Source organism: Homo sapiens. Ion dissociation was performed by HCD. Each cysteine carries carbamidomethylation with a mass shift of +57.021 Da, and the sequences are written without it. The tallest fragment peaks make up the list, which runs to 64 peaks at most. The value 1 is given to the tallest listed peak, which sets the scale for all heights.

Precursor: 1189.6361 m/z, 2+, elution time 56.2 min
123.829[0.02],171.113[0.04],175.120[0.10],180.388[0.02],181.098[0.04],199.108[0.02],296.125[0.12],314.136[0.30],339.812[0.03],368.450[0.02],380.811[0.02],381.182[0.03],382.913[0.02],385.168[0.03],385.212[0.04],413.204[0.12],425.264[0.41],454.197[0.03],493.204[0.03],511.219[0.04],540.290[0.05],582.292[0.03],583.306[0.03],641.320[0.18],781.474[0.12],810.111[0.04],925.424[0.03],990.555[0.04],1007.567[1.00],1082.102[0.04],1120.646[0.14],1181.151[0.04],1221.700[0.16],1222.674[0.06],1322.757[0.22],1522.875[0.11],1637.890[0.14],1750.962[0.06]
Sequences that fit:
1. GSAPTDVLDSLTTIPELKDHLR - high
Error: +3.7 ppm; Matched intensity: 88%; Bond coverage: 12 of 21; Protein match: Fermitin family homolog 3 (FERMT3, Q86UX7); Neutral mass: 2377.258 Da
Explained peaks:
123.829[0.02] [unknown],171.113[0.04] [int(PT-CO)],175.120[0.10] [y1],180.388[0.02] [unknown],181.098[0.04] [int(PT-H2O)],199.108[0.02] [int(PT)],296.125[0.12] [int(PTD-H2O)],314.136[0.30] [int(PTD)],339.812[0.03] [unknown],368.450[0.02] [unknown],380.811[0.02] [unknown],381.182[0.03] [unknown],382.913[0.02] [unknown],385.168[0.03] [unknown],385.212[0.04] [unknown],413.204[0.12] [int(PTDV)],425.264[0.41] [y3],454.197[0.03] [unknown],493.204[0.03] [unknown],511.219[0.04] [b6-H2O],540.290[0.05] [y4],582.292[0.03] [unknown],583.306[0.03] [unknown],641.320[0.18] [int(PTDVLD)],781.474[0.12] [y6],810.111[0.04] [unknown],925.424[0.03] [b10-H2O],990.555[0.04] [y8-NH3],1007.567[1.00] [y8],1082.102[0.04] [y19^2+],1120.646[0.14] [y9],1181.151[0.04] [unknown],1221.700[0.16] [y10],1222.674[0.06] [unknown],1322.757[0.22] [y11],1522.875[0.11] [y13],1637.890[0.14] [y14],1750.962[0.06] [y15]